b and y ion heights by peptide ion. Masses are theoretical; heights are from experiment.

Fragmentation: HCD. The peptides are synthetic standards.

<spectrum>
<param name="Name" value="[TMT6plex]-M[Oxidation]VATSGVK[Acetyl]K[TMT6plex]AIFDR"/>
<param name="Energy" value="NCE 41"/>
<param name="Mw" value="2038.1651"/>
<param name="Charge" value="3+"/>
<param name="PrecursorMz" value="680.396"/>
<peaks>
<p peak_mz="175.119" I="1000" ann="y1"/>
<p peak_mz="290.146" I="70" ann="y2"/>
<p peak_mz="377.206" I="100" ann="b1"/>
<p peak_mz="437.214" I="130" ann="y3"/>
<p peak_mz="476.274" I="40" ann="b2"/>
<p peak_mz="489.800" I="40" ann="y6++"/>
<p peak_mz="547.311" I="30" ann="b3"/>
<p peak_mz="550.298" I="60" ann="y4"/>
<p peak_mz="574.853" I="80" ann="y7++"/>
<p peak_mz="621.336" I="130" ann="y5"/>
<p peak_mz="652.898" I="120" ann="y9++"/>
<p peak_mz="696.414" I="370" ann="y10++"/>
<p peak_mz="709.926" I="30" ann="b9++"/>
<p peak_mz="745.444" I="30" ann="b10++"/>
<p peak_mz="746.938" I="100" ann="y11++"/>
<p peak_mz="782.456" I="200" ann="y12++"/>
<p peak_mz="792.412" I="40" ann="b6"/>
<p peak_mz="831.991" I="160" ann="y13++"/>
<p peak_mz="891.481" I="20" ann="b7"/>
<p peak_mz="978.593" I="40" ann="y6"/>
<p peak_mz="1148.699" I="50" ann="y7"/>
<p peak_mz="1304.789" I="40" ann="y9"/>
<p peak_mz="1391.821" I="50" ann="y10"/>
<p peak_mz="1492.869" I="40" ann="y11"/>
<p peak_mz="1563.906" I="30" ann="y12"/>
</peaks>
</spectrum>

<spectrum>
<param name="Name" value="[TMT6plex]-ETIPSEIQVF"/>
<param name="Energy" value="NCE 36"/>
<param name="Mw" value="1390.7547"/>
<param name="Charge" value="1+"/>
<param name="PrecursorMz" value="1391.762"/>
<peaks>
<p peak_mz="166.086" I="30" ann="y1"/>
<p peak_mz="359.213" I="370" ann="b1"/>
<p peak_mz="460.260" I="1000" ann="b2"/>
<p peak_mz="573.345" I="510" ann="b3"/>
<p peak_mz="670.397" I="20" ann="b4"/>
<p peak_mz="757.429" I="60" ann="b5"/>
<p peak_mz="886.472" I="170" ann="b6"/>
<p peak_mz="999.556" I="50" ann="b7"/>
<p peak_mz="1127.615" I="30" ann="b8"/>
</peaks>
</spectrum>

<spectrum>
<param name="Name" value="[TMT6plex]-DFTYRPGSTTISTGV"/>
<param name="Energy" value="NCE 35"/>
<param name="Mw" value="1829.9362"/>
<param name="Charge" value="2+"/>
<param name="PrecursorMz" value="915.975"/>
<peaks>
<p peak_mz="118.086" I="80" ann="y1"/>
<p peak_mz="175.108" I="380" ann="y2"/>
<p peak_mz="276.155" I="210" ann="y3"/>
<p peak_mz="345.197" I="1000" ann="b1"/>
<p peak_mz="363.187" I="110" ann="y4"/>
<p peak_mz="476.271" I="20" ann="y5"/>
<p peak_mz="492.266" I="230" ann="b2"/>
<p peak_mz="533.780" I="30" ann="b7++"/>
<p peak_mz="577.296" I="60" ann="b8++"/>
<p peak_mz="593.313" I="300" ann="b3"/>
<p peak_mz="627.819" I="110" ann="b9++"/>
<p peak_mz="678.343" I="580" ann="b10++"/>
<p peak_mz="734.885" I="450" ann="b11++"/>
<p peak_mz="756.377" I="340" ann="b4"/>
<p peak_mz="765.399" I="10" ann="y8"/>
<p peak_mz="778.401" I="710" ann="b12++"/>
<p peak_mz="828.925" I="290" ann="b13++"/>
<p peak_mz="857.436" I="340" ann="b14++"/>
<p peak_mz="912.478" I="190" ann="b5"/>
<p peak_mz="919.473" I="120" ann="y10"/>
<p peak_mz="1075.574" I="60" ann="y11"/>
<p peak_mz="1153.584" I="20" ann="b8"/>
<p peak_mz="1238.638" I="110" ann="y12"/>
<p peak_mz="1254.632" I="20" ann="b9"/>
<p peak_mz="1339.685" I="110" ann="y13"/>
<p peak_mz="1355.679" I="80" ann="b10"/>
<p peak_mz="1468.763" I="70" ann="b11"/>
<p peak_mz="1486.754" I="250" ann="y14"/>
<p peak_mz="1555.795" I="40" ann="b12"/>
</peaks>
</spectrum>

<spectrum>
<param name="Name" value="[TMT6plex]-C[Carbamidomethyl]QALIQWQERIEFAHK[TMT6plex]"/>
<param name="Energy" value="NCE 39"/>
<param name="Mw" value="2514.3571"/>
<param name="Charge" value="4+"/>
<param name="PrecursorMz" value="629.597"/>
<peaks>
<p peak_mz="257.171" I="610" ann="y2++"/>
<p peak_mz="292.690" I="100" ann="y3++"/>
<p peak_mz="366.224" I="60" ann="y4++"/>
<p peak_mz="376.276" I="870" ann="y1"/>
<p peak_mz="377.228" I="30" ann="y7+++"/>
<p peak_mz="390.201" I="120" ann="b1"/>
<p peak_mz="430.745" I="10" ann="y5++"/>
<p peak_mz="513.335" I="460" ann="y2"/>
<p peak_mz="518.259" I="490" ann="b2"/>
<p peak_mz="524.954" I="40" ann="y10+++"/>
<p peak_mz="565.338" I="100" ann="y7++"/>
<p peak_mz="567.641" I="20" ann="y11+++"/>
<p peak_mz="584.372" I="150" ann="y3"/>
<p peak_mz="589.297" I="1000" ann="b3"/>
<p peak_mz="605.335" I="20" ann="y12+++"/>
<p peak_mz="629.859" I="320" ann="y8++"/>
<p peak_mz="693.888" I="280" ann="y9++"/>
<p peak_mz="702.381" I="900" ann="b4"/>
<p peak_mz="731.440" I="90" ann="y4"/>
<p peak_mz="771.906" I="50" ann="b10++"/>
<p peak_mz="786.928" I="550" ann="y10++"/>
<p peak_mz="815.465" I="230" ann="b5"/>
<p peak_mz="828.448" I="40" ann="b11++"/>
<p peak_mz="850.957" I="410" ann="y11++"/>
<p peak_mz="860.483" I="40" ann="y5"/>
<p peak_mz="892.969" I="220" ann="b12++"/>
<p peak_mz="907.499" I="160" ann="y12++"/>
<p peak_mz="943.523" I="90" ann="b6"/>
<p peak_mz="964.041" I="20" ann="y13++"/>
<p peak_mz="966.504" I="110" ann="b13++"/>
<p peak_mz="973.567" I="30" ann="y6"/>
<p peak_mz="999.560" I="10" ann="y14++"/>
<p peak_mz="1002.022" I="80" ann="b14++"/>
</peaks>
</spectrum>

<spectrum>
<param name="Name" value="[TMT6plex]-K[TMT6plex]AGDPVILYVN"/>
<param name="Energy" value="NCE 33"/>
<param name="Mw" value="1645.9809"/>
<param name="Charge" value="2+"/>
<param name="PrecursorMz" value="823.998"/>
<peaks>
<p peak_mz="232.129" I="20" ann="y2"/>
<p peak_mz="395.193" I="10" ann="y3"/>
<p peak_mz="464.287" I="50" ann="b5++"/>
<p peak_mz="513.821" I="510" ann="b6++"/>
<p peak_mz="570.363" I="920" ann="b7++"/>
<p peak_mz="587.428" I="20" ann="b1"/>
<p peak_mz="626.905" I="1000" ann="b8++"/>
<p peak_mz="708.437" I="210" ann="b9++"/>
<p peak_mz="757.971" I="30" ann="b10++"/>
<p peak_mz="830.514" I="130" ann="b4"/>
<p peak_mz="1026.635" I="50" ann="b6"/>
<p peak_mz="1139.719" I="50" ann="b7"/>
<p peak_mz="1252.803" I="30" ann="b8"/>
</peaks>
</spectrum>

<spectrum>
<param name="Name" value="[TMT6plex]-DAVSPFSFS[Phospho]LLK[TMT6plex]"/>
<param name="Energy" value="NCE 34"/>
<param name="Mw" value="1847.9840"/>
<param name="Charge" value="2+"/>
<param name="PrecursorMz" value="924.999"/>
<peaks>
<p peak_mz="345.197" I="620" ann="b1"/>
<p peak_mz="376.276" I="1000" ann="y1"/>
<p peak_mz="416.234" I="660" ann="b2"/>
<p peak_mz="489.360" I="350" ann="y2"/>
<p peak_mz="515.303" I="950" ann="b3"/>
<p peak_mz="602.335" I="950" ann="b4"/>
<p peak_mz="602.444" I="260" ann="y3"/>
<p peak_mz="846.456" I="180" ann="b6"/>
<p peak_mz="916.511" I="200" ann="y5"/>
<p peak_mz="933.488" I="120" ann="b7"/>
<p peak_mz="1247.664" I="50" ann="y8"/>
</peaks>
</spectrum>

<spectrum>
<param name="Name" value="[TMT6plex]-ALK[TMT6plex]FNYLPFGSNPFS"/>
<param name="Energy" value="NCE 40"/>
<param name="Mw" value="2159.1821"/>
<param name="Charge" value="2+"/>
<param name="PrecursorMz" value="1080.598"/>
<peaks>
<p peak_mz="253.118" I="481" ann="y2"/>
<p peak_mz="301.207" I="519" ann="b1"/>
<p peak_mz="350.171" I="648" ann="y3"/>
<p peak_mz="414.291" I="370" ann="b2"/>
<p peak_mz="464.214" I="37" ann="y4"/>
<p peak_mz="654.908" I="1000" ann="b7++"/>
<p peak_mz="703.434" I="74" ann="b8++"/>
<p peak_mz="771.549" I="648" ann="b3"/>
<p peak_mz="776.968" I="56" ann="b9++"/>
<p peak_mz="805.479" I="56" ann="b10++"/>
<p peak_mz="848.995" I="19" ann="b11++"/>
<p peak_mz="852.389" I="37" ann="y8"/>
<p peak_mz="906.016" I="19" ann="b12++"/>
<p peak_mz="918.618" I="222" ann="b4"/>
<p peak_mz="1032.661" I="870" ann="b5"/>
<p peak_mz="1195.724" I="481" ann="b6"/>
<p peak_mz="1308.808" I="204" ann="b7"/>
</peaks>
</spectrum>